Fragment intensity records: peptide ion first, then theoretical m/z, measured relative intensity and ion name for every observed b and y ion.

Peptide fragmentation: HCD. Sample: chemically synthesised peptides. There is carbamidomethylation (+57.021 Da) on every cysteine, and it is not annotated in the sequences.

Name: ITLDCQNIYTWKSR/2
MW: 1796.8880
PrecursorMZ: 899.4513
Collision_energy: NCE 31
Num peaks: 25
175.119 14 y1
215.139 44 b2
262.151 46 y2
390.246 38 y3
443.250 19 b4
576.325 37 y4
598.315 1 y9^2
603.281 6 b5
677.373 52 y5
678.330 38 y10^2
731.339 5 b6
735.843 31 y11^2
792.385 54 y12^2
812.395 1 b13^2
840.436 100 y6
842.909 41 y13^2
845.382 16 b7
953.520 31 y7
958.466 9 b8
1067.563 51 y8
1121.530 2 b9
1195.622 30 y9
1355.652 30 y10
1470.679 31 y11
1583.763 13 y12

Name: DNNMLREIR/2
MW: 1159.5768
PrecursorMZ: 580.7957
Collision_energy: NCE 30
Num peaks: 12
175.119 31 y1
230.077 10 b2
288.203 64 y2
344.120 7 b3
409.239 2 y6^2
417.246 6 y3
466.261 4 y7^2
475.161 1 b4
523.282 100 y8^2
744.346 4 b6
873.388 44 b7
986.472 11 b8

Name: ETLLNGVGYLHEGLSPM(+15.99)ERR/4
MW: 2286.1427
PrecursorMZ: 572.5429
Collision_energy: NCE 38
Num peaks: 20
166.114 11 y2^2
175.119 34 y1
203.104 15 y4^3
231.098 15 b2
331.220 14 y2
409.868 17 y10^3
447.563 2 y11^3
481.248 12 y8^2
520.924 11 y13^3
545.769 13 y9^2
614.299 23 y10^2
670.841 13 y11^2
704.351 2 y5
748.891 100 b14^2
752.372 6 y12^2
780.883 31 y13^2
830.417 3 y14^2
858.928 6 y15^2
915.949 5 y16^2
961.488 3 y8

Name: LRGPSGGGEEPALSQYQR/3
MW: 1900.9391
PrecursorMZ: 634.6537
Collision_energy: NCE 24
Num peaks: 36
175.119 5 y1
270.192 3 b2
297.653 1 y4^2
303.178 4 y2
327.214 1 b3
341.169 3 y5^2
341.685 1 b8^2
397.711 4 y6^2
406.206 14 b9^2
433.230 1 y7^2
466.241 11 y3
470.728 29 b10^2
481.756 100 y8^2
511.299 3 b5
519.254 13 b11^2
546.278 4 y9^2
554.773 24 b12^2
568.320 2 b6
594.299 11 y4
611.315 16 b13^2
625.342 4 b7
654.831 4 b14^2
667.820 1 y12^2
681.331 51 y5
718.860 2 b15^2
794.416 23 y6
800.392 2 b16^2
811.406 21 b9
864.421 1 b17^2
865.453 10 y7
940.448 58 b10
962.505 43 y8
1091.548 2 y9
1108.538 11 b12
1221.622 2 b13
1308.654 1 b14

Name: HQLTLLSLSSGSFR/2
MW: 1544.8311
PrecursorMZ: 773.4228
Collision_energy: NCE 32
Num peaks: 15
175.119 16 y1
266.125 74 b2
379.209 17 b3
480.257 9 b4
553.273 9 y5
593.341 11 b5
640.305 16 y6
706.425 5 b6
753.389 16 y7
840.421 54 y8
953.505 48 y9
1066.589 25 y10
1167.637 64 y11
1280.721 100 y12
1408.779 24 y13

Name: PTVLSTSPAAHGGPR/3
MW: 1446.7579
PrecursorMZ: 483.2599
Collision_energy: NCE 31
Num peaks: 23
175.119 9 y1
199.108 59 b2
262.140 22 y5^2
297.659 13 y6^2
298.176 30 b3
329.193 7 y3
381.704 96 y8^2
386.215 38 y4
411.260 10 b4
425.220 43 y9^2
475.744 24 y10^2
519.260 78 y11^2
523.274 38 y5
575.802 65 y12^2
594.311 25 y6
625.336 29 y13^2
665.348 18 y7
675.860 18 y14^2
762.401 100 y8
849.433 31 y9
950.480 18 y10
1037.512 34 y11
1150.596 6 y12

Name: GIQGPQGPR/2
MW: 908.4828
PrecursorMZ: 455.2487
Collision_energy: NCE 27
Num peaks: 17
171.113 25 b2
175.119 1 y1
272.172 5 y2
277.656 7 y5^2
299.171 13 b3
306.167 1 y6^2
329.193 29 y3
356.193 7 b4
370.196 31 y7^2
426.738 1 y8^2
453.246 1 b5
457.252 2 y4
554.305 29 y5
581.304 1 b6
611.326 100 y6
638.326 1 b7
739.385 51 y7

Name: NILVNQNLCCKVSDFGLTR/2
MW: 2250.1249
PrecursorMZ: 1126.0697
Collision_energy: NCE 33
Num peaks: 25
175.119 14 y1
228.134 97 b2
276.167 5 y2
341.218 100 b3
440.287 18 b4
446.272 20 y4
554.330 6 b5
593.341 88 y5
682.388 8 b6
708.367 7 y6
785.379 8 y13^2
795.400 67 y7
849.409 9 y14^2
894.468 34 y8
906.430 34 y15^2
909.515 7 b8
955.964 36 y16^2
1012.506 45 y17^2
1022.563 8 y9
1069.546 8 b9
1182.594 26 y10
1342.624 36 y11
1455.708 17 y12
1569.751 14 y13
1811.853 8 y15

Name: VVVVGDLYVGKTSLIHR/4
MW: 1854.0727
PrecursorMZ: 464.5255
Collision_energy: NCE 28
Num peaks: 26
156.593 1 y2^2
175.119 6 y1
199.144 44 b2
298.213 7 b3
312.178 5 y2
337.542 1 y9^3
363.716 1 y6^2
391.896 1 y10^3
425.262 4 y3
429.591 2 y11^3
456.275 12 y8^2
486.940 1 y13^3
505.809 20 y9^2
519.963 4 y14^3
538.346 1 y4
587.341 21 y10^2
625.378 6 y5
643.883 14 y11^2
701.396 7 y12^2
726.426 14 y6
729.907 100 y13^2
779.441 36 y14^2
854.521 3 y7
911.542 18 y8
1010.611 5 y9
1173.674 1 y10

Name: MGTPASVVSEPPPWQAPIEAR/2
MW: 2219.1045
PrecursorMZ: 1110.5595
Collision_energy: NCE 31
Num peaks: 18
175.119 7 y1
246.156 12 y2
290.117 4 b3
458.207 9 b5
545.239 4 b6
582.812 5 y10^2
585.336 22 y5
631.338 5 y11^2
644.307 5 b7
656.373 23 y6
743.376 4 b8
1016.529 4 y19^2
1067.563 6 y9
1164.616 14 y10
1261.669 100 y11
1390.711 8 y12
1477.743 19 y13
1576.812 11 y14

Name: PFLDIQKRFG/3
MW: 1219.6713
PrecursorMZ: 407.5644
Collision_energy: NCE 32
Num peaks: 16
223.108 4 y2
245.128 30 b2
318.185 5 y5^2
358.213 10 b3
374.727 26 y6^2
379.209 29 y3
432.240 34 y7^2
473.239 55 b4
488.782 41 y8^2
507.304 78 y4
562.317 40 y9^2
586.324 3 b5
635.362 79 y5
748.446 39 y6
863.473 100 y7
976.557 13 y8